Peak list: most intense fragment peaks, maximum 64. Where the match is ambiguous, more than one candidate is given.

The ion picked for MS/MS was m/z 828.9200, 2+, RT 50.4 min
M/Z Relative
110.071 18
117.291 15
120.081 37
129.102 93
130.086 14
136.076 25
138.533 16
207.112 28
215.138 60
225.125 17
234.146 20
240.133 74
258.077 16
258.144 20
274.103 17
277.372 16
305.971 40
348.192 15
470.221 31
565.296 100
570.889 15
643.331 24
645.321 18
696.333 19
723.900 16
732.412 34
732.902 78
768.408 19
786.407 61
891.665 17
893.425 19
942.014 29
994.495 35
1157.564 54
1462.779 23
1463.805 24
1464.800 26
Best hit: ELEKYGIQMPSFSK
Match confidence: 90%
Other candidates: none in contention
Modified residues: none
Chemical formula: C75H117N17O23S
Precursor error: +1.5 ppm
Share of listed intensity explained: 44%
Backbone bonds with an ion: 6 of 13
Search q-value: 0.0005
Source protein: Ras GTPase-activating-like protein IQGAP2 (IQGAP2, Q13576)
Protein positions: 185-198
Precursor neutral mass: 1655.825 Da
Residues whose order the peaks leave open: E1-E3, G6-Q8, P10-F12, S13-K14
Fragment ions:
F immonium: 120.081
y1-18: 129.102
y1-17: 130.086
Y immonium: 136.076
a2: 215.138
b2-18: 225.125
y2: 234.146
y5: 565.296
y11^2: 643.331
b5-18: 645.321
y6: 696.333
y9: 994.495
y10: 1157.564

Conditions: Material from Homo sapiens was analysed. Protease: trypsin. Run on Q Exactive HF.